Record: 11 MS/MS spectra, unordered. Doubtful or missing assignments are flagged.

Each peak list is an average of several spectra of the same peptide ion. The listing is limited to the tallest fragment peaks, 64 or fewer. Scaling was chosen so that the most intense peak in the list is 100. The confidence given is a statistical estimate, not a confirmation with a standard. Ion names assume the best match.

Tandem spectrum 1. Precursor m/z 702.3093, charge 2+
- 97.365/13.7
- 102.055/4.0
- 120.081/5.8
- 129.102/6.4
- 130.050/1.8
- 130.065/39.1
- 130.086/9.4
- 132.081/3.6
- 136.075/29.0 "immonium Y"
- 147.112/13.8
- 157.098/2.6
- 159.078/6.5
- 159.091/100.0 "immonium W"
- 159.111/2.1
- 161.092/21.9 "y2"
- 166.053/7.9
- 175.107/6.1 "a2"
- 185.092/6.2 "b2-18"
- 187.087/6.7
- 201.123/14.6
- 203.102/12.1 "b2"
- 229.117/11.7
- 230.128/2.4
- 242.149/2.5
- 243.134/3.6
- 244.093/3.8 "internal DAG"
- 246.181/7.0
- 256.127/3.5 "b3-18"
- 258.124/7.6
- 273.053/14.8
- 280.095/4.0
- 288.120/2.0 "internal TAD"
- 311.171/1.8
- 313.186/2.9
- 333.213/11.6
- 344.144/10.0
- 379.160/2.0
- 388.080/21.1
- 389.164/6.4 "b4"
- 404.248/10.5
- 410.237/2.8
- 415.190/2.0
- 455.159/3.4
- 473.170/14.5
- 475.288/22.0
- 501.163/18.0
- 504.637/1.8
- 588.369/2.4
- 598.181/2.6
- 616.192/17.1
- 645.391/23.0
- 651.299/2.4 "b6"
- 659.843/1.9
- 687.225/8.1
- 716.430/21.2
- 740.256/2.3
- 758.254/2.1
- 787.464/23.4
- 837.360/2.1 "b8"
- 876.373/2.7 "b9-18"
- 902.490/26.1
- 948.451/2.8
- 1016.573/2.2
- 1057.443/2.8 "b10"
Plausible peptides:
#1 TTADYVDAGYWAA [99%]
Molecular formula: C64H86N14O22
Protein: Phosphoserine aminotransferase (serC, P23721)
Protein's organism: Escherichia coli

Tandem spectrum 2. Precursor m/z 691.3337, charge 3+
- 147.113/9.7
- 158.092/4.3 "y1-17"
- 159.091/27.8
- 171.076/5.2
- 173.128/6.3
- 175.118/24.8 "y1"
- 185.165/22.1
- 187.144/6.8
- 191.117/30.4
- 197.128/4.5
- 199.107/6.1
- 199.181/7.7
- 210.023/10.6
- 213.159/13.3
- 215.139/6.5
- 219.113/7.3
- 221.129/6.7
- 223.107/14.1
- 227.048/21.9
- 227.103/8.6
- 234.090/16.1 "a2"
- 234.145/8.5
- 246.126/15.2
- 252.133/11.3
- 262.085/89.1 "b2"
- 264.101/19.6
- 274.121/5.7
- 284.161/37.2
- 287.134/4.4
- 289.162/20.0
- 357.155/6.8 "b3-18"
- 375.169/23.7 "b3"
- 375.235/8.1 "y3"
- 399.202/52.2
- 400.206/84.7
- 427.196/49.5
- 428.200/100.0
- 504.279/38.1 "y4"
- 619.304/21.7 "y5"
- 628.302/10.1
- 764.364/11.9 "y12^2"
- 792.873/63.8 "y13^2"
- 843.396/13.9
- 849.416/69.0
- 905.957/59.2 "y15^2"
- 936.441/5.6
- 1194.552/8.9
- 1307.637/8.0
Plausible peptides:
#1 TC[+57.0215]ILGYNNVRFDDEVTR [99%]
Molecular formula: C88H138N26O30S
Protein: Exodeoxyribonuclease I (sbcB, P04995)
Protein's organism: Escherichia coli

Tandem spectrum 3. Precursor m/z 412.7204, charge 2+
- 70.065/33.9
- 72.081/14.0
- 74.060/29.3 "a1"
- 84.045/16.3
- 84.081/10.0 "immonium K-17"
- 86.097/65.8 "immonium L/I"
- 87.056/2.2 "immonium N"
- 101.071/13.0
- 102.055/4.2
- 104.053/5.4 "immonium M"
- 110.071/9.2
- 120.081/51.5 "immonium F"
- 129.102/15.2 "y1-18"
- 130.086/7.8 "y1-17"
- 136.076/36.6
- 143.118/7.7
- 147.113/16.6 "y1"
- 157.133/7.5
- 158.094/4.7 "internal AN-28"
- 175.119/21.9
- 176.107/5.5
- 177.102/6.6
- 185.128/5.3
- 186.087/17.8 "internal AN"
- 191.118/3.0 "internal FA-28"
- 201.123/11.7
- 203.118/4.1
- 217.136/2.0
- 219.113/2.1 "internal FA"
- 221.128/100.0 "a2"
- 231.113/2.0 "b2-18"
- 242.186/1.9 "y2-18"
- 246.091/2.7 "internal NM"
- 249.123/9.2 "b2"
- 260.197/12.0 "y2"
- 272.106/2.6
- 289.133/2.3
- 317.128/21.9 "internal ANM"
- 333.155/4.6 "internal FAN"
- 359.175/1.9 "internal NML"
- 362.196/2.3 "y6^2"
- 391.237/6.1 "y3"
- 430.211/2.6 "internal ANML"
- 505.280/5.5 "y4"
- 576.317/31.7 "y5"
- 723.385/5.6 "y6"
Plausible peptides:
#1 TFANMLK [99%]
Molecular formula: C37H61N9O10S
Protein: Magnesium-transporting ATPase, P-type 1 (mgtA, P0ABB8)
Protein's organism: Escherichia coli

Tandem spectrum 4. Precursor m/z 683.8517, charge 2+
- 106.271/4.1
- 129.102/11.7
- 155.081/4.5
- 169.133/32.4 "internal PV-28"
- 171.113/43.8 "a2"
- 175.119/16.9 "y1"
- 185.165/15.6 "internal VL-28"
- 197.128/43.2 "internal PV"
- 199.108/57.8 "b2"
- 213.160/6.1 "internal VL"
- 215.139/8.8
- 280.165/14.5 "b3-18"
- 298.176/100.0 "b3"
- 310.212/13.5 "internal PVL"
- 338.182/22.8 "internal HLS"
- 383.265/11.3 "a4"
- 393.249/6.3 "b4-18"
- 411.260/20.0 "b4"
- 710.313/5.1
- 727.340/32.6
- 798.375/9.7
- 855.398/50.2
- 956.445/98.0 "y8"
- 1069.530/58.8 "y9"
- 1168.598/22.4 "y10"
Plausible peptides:
#1 TPVLAHLSEDER [90%]
Molecular formula: C58H95N17O21

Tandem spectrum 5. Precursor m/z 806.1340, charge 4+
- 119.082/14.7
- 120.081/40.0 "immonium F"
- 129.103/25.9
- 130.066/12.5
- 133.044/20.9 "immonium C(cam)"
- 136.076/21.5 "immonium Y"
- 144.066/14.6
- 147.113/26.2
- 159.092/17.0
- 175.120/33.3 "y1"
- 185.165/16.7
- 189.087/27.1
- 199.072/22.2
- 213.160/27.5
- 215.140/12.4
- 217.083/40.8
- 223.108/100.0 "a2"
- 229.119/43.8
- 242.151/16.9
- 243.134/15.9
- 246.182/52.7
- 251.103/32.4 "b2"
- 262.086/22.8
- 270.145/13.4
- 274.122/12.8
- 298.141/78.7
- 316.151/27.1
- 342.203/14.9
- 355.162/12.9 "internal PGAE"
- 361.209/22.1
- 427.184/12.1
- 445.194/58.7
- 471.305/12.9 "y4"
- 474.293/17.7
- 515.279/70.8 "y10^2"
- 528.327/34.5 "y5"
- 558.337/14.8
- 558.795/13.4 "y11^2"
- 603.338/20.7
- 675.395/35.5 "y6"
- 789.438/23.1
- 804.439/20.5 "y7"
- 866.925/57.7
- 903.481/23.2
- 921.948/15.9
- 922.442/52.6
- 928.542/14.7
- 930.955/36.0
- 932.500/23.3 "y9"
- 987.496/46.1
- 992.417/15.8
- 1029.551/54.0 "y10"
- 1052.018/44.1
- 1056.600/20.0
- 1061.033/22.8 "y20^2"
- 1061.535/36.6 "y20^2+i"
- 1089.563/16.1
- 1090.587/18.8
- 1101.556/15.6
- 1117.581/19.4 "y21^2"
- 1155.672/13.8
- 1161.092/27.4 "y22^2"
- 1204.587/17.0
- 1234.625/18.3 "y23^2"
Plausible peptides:
#1 SYTC[+57.0215]NQFSLSSERPMIGFSPGAEFGPAKR [90%]
Molecular formula: C141H213N39O44S2

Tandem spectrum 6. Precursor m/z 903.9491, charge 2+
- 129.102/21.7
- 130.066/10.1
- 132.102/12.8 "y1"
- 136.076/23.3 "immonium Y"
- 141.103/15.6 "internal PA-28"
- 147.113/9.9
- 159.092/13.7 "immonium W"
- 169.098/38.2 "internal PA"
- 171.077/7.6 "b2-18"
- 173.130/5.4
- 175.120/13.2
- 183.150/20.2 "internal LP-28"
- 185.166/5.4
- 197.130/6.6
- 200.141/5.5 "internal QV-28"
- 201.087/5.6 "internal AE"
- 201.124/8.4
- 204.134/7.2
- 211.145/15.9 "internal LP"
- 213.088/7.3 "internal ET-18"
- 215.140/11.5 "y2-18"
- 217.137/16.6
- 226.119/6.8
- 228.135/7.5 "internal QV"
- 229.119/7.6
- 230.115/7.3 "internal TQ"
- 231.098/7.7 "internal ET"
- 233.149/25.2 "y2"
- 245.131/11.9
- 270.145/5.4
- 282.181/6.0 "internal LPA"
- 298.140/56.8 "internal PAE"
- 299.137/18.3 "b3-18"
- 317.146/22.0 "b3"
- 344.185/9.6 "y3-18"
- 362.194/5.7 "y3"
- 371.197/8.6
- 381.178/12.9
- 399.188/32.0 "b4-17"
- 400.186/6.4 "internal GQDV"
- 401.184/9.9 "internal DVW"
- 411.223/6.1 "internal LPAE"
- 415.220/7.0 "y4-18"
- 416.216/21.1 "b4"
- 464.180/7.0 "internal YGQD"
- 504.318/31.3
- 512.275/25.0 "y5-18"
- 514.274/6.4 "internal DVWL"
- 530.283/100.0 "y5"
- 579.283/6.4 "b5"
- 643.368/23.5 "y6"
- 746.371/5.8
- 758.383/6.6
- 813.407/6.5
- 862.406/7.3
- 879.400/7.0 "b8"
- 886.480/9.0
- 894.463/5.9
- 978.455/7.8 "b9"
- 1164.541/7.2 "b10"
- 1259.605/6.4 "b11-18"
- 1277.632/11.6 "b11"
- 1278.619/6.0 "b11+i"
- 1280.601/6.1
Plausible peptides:
#1 STQVYGQDVWLPAETL [99%]
Molecular formula: C82H123N19O27
Protein: Isocitrate dehydrogenase [NADP] (icd, P08200)
Protein's organism: Escherichia coli

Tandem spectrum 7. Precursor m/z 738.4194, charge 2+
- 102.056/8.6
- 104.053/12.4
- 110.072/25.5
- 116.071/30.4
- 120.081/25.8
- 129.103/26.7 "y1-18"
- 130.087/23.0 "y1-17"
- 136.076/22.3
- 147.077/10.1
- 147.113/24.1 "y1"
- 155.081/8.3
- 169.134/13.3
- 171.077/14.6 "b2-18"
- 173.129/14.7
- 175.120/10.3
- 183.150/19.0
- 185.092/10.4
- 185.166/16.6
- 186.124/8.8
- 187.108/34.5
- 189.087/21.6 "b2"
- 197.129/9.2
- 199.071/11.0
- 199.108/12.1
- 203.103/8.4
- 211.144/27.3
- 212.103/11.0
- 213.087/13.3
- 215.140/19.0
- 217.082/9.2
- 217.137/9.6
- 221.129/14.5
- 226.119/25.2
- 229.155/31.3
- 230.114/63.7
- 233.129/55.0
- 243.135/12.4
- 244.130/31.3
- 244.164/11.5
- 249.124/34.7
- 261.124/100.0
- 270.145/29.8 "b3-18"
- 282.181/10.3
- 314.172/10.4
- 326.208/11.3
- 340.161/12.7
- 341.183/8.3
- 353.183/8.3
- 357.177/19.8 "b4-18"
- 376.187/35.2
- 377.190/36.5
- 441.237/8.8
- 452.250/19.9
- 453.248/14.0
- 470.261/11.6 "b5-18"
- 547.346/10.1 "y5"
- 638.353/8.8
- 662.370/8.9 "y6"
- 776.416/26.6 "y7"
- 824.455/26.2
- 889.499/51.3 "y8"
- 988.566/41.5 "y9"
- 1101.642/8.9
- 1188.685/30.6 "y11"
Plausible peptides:
#1 STVSLVLNDSSLIK [99%]
Molecular formula: C64H114N16O23

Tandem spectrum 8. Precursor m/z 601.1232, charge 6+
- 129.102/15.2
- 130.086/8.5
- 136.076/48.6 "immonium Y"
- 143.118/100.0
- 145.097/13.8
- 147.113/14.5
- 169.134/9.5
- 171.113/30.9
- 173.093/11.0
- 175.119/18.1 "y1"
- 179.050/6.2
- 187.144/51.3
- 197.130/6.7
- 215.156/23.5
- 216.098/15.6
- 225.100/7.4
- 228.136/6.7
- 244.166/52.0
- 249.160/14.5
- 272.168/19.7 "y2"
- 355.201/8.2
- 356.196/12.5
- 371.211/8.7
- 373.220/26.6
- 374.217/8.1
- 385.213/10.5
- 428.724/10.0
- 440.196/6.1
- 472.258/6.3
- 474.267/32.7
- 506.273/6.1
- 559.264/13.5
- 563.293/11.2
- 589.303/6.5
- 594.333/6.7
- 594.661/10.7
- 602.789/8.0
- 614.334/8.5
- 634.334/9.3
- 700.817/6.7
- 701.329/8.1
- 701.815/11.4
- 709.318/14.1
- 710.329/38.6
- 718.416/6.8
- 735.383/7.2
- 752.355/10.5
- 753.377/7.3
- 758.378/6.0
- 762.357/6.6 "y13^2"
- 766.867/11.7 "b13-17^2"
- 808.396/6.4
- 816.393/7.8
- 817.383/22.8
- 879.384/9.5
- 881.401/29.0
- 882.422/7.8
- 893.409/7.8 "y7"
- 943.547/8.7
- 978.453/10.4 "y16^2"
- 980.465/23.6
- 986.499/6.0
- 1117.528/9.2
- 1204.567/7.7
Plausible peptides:
#1 SRPYHPTDVDFPHPRIYDSDSILSMHHEPR [60%]

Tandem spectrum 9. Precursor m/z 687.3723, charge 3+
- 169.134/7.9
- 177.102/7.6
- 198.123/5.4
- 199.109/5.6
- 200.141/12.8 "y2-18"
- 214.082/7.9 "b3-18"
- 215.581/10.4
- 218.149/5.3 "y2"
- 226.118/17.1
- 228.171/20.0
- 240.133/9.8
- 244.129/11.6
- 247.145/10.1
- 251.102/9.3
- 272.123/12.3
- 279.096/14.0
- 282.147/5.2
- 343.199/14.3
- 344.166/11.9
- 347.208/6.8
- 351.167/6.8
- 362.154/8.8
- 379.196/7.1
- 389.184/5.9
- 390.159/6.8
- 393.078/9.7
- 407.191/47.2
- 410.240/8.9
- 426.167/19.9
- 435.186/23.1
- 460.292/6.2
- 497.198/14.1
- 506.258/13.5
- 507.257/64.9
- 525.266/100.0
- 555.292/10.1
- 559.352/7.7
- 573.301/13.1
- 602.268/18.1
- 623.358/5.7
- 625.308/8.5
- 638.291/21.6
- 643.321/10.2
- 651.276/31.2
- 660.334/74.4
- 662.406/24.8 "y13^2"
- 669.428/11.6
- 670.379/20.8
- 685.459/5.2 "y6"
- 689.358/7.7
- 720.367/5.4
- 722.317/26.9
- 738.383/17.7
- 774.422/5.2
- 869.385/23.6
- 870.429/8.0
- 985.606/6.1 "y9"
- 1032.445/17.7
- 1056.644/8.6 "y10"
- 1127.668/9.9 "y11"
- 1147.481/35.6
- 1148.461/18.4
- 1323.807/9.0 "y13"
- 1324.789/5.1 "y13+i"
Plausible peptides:
#1 SSGFQTEPVAADGKLLIQAK [90%]
Molecular formula: C91H150N24O30
Protein: Outer membrane protein assembly factor BamB (bamB, P77774)
Protein's organism: Escherichia coli

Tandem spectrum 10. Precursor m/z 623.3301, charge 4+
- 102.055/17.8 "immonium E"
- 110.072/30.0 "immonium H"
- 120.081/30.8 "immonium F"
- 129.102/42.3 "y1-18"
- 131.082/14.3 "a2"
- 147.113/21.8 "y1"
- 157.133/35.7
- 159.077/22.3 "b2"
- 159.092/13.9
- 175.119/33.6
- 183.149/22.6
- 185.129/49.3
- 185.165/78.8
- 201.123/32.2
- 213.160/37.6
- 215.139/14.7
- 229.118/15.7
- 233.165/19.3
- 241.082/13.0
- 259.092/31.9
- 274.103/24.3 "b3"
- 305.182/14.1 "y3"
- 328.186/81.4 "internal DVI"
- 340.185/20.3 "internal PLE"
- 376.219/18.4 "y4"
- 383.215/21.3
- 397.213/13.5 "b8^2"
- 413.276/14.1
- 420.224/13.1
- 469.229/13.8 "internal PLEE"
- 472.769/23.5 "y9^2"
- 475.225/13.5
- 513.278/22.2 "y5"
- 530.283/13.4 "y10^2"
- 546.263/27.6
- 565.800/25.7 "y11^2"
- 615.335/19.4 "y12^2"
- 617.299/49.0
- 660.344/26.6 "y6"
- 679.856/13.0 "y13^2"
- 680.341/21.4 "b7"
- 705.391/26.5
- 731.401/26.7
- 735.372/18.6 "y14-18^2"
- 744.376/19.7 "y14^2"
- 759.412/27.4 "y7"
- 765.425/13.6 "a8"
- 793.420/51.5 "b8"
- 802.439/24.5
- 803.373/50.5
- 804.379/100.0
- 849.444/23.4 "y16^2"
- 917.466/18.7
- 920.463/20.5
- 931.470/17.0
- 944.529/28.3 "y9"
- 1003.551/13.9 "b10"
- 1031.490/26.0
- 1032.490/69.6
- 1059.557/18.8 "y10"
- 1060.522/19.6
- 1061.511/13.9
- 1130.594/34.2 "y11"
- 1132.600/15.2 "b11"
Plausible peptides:
#1 TGDVIHGLPLEEVADGKVFHAGTK [99%]
Molecular formula: C111H176N30O35

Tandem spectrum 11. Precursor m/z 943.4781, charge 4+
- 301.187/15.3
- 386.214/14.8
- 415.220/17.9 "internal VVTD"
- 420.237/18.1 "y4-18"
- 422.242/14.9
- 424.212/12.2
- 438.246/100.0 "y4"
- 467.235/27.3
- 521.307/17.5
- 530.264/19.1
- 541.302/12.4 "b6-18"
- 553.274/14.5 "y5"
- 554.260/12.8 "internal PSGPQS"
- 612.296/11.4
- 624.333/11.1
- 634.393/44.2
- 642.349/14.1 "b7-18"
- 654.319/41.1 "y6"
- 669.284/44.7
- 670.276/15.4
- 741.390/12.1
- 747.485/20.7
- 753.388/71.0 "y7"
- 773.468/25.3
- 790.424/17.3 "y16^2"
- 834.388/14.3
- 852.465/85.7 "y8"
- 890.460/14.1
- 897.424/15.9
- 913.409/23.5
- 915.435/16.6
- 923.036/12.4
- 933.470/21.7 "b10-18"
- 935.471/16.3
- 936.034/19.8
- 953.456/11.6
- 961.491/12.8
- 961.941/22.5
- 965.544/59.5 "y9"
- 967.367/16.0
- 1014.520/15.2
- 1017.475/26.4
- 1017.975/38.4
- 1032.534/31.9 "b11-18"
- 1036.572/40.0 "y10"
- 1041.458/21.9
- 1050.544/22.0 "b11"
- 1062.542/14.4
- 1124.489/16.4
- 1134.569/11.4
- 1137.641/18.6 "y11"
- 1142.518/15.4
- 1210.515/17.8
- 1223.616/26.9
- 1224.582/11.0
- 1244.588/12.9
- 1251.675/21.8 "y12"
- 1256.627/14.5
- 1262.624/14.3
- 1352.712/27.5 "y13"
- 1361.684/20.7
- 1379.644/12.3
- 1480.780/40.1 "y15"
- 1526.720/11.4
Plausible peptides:
#1 TGTVSLTFSGVPSGPQSDMLQTVGATNTAIVVTDPHGK [90%]
Molecular formula: C162H264N44O57S

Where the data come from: In terms of species, the sample is from Escherichia coli. Fragmentation technique: HCD.